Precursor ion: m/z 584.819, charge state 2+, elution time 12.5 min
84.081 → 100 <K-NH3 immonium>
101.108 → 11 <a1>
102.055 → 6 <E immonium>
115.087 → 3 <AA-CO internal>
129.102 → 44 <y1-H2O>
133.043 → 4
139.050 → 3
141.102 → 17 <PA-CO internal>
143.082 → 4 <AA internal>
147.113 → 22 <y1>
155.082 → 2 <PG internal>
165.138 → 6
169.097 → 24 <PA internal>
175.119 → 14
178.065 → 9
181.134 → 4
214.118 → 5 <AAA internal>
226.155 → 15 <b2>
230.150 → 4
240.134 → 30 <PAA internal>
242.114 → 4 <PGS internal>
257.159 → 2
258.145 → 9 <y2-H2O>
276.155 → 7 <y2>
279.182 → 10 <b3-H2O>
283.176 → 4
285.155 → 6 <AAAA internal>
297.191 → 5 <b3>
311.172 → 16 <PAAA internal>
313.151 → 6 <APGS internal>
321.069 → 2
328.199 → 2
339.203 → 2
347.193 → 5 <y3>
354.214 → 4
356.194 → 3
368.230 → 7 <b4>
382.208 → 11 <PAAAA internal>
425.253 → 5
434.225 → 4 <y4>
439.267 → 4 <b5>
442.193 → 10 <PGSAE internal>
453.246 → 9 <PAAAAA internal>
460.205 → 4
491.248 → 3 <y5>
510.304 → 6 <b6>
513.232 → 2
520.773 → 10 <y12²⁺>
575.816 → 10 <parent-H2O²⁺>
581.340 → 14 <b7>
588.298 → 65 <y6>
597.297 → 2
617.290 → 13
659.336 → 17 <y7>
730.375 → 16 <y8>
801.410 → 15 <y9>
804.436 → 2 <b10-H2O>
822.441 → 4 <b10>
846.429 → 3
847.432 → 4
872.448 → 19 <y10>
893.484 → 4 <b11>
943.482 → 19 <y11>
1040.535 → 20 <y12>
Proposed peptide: KPAAAAAPGSAEK, 99%
Mods: none
Chemical formula: C50H85N15O17
Calculated monoisotopic mass: 1167.6248 Da
Share of listed intensity explained: 87%
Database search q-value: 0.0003
Source protein: Serpin H1 (SERPINH1, A0A8C0SYC6)
Observed mass: 1167.623 Da
Residues the ladder does not order: none

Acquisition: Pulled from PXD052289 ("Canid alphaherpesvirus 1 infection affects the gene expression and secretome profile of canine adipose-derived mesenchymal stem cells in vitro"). The sample derives from Canis lupus familiaris. Recorded for this sample: material: secretome (conditioned medium) of adipose-derived mesenchymal stem cells; medium: DMEM low glucose. Protease used: trypsin. MS used: Q Exactive Plus.